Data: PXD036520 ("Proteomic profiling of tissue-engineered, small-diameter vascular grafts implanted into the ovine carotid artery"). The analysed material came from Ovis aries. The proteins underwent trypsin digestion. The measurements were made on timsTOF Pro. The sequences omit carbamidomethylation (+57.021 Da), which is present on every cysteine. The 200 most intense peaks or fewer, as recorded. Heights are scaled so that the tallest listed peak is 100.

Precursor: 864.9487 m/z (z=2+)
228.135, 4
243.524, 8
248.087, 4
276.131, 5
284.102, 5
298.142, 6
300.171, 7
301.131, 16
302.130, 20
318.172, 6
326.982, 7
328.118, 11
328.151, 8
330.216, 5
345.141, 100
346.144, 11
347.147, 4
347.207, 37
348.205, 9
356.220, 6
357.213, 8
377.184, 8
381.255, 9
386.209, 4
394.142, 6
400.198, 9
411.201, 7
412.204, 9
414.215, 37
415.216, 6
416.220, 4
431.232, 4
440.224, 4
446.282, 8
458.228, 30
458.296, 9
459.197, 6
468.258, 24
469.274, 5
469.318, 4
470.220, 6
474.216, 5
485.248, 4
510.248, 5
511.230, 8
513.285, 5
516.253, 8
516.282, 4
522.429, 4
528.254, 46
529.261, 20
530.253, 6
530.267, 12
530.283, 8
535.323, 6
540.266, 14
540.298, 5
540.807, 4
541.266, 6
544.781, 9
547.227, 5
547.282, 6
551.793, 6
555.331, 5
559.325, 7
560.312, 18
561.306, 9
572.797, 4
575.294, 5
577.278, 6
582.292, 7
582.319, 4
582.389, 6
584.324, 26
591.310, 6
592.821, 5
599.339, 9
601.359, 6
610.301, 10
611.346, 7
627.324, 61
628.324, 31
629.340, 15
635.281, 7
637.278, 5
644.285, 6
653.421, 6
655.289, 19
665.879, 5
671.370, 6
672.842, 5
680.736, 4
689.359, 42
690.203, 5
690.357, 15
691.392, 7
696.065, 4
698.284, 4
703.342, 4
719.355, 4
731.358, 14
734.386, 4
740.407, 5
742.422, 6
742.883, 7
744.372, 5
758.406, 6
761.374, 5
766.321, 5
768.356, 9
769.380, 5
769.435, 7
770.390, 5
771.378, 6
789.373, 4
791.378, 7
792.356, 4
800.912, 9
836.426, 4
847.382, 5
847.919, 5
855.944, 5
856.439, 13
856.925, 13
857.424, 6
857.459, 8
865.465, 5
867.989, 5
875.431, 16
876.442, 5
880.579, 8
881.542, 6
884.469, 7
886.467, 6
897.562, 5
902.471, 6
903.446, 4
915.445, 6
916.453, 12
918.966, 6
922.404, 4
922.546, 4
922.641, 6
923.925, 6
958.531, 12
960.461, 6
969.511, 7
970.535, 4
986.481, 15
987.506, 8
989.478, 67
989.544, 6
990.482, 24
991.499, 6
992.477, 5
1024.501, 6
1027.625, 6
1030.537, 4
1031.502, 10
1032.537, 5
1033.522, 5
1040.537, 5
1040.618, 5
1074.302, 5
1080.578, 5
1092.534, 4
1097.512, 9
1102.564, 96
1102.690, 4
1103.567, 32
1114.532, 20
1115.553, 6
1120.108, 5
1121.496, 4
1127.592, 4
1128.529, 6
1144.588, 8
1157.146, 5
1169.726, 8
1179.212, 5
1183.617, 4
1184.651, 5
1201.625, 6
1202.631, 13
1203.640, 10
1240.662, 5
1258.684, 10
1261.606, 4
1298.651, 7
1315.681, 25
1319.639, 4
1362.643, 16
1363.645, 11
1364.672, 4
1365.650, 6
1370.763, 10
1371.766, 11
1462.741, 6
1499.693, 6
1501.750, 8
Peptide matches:
#1 [Carbamyl]-AIWNVINWENVTAR [probable]
Formula: C78H117N23O22
Theoretical neutral mass: 1727.8744 Da
Mass error: +4.9 ppm
Intensity explained: 36%
Cleavages seen: 9 of 13
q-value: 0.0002
Ions assigned: b2 (228.14); y3 (347.21); int. WNV (400.20); b3 (414.22); b3 M+1 (415.22); b4-18 (510.25); b4-17 (511.23); b4 (528.25); b4 M+1 (529.26); b4 M+2 (530.27); y9(2+) (551.79); y5 (560.31); b5-17 (610.30); b5 (627.32); b5 M+1 (628.32); y6 (689.36); y6 M+1 (690.36); b6 (740.41); b7-18 (836.43); precursor-18(2+) (855.94); precursor-17(2+) (856.44); y7 (875.43); y7 M+1 (876.44); y8 (989.48); y8 M+1 (990.48); b8 (1040.54); y9 (1102.56); y9 M+1 (1103.57); y10-18 (1183.62); y10 (1201.63); y11-17 (1298.65); y11 (1315.68); b11-18 (1364.67); b11-17 (1365.65); y12 (1501.75)